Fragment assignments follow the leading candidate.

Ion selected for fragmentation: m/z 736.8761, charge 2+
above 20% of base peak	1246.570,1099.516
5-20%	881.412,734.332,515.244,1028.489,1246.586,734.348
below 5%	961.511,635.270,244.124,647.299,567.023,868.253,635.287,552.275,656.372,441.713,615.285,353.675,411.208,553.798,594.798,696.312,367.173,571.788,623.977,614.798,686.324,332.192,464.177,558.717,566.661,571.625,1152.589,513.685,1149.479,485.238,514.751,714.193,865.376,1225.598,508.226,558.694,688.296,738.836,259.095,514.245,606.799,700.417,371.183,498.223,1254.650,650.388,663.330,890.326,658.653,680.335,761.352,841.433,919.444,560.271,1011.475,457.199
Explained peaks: none
Ranking: no confident match
Precursor neutral mass: 1471.738 Da

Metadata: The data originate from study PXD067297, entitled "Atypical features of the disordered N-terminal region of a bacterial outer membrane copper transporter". The sample is from Caulobacter vibrioides NA1000. Sample details: strain: NA1000; medium: PYE. Digestion of the proteins employed trypsin. The peptides were measured on timsTOF Pro.